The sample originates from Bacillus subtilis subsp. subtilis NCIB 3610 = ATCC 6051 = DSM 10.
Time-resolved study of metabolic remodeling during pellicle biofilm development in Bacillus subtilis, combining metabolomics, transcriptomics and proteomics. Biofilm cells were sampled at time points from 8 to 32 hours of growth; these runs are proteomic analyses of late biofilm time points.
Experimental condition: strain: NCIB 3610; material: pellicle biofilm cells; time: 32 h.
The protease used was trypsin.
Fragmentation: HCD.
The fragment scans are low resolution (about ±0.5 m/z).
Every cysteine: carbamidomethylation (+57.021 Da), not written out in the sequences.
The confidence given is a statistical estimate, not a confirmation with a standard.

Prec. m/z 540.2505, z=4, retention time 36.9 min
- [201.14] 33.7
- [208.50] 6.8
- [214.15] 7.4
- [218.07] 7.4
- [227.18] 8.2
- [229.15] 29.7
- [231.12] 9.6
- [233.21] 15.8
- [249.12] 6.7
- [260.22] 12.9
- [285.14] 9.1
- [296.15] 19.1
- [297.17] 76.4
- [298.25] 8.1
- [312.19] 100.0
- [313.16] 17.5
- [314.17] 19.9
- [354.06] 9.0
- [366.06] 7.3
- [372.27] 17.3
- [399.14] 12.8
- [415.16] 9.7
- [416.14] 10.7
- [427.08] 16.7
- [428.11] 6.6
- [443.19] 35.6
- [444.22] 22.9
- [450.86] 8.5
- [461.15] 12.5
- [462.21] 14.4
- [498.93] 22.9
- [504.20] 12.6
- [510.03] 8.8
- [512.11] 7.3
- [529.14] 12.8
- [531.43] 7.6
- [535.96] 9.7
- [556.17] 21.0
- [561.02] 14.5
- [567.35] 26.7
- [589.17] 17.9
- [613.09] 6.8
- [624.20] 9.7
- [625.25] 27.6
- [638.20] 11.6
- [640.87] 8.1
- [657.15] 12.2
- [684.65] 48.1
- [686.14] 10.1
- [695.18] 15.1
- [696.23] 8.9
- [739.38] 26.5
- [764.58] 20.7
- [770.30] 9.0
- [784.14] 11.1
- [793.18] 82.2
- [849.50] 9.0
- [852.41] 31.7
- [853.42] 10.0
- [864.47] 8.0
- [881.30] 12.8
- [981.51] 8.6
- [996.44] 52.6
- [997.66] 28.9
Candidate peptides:
1. QGQFLGCSFHPELTEDHR: very high
Chemical formula: C93H136N28O30S | Monoisotopic mass: 2156.9698 Da | Precursor error: +1.4 ppm | Bonds covered: 12 of 17 | Source protein: Pyridoxal 5'-phosphate synthase subunit PdxT (pdxT, P37528) | Protein positions: 161-178
Ions assigned: 214.15: y3^2+, 296.15: b3-H2O, 297.17: b3-NH3, 312.19: y2, 314.17: b3, 427.08: y3, 428.11: y3 isotope, 443.19: b4-H2O, 461.15: b4, 498.93: y8^2+, 535.96: precursor-H2O^4+, 556.17: y4, 567.35: y9^2+, 640.87: y10^2+, 657.15: y5, 684.65: y11^2+, 764.58: y12^2+, 770.30: y6, 849.50: y14^2+, 996.44: y8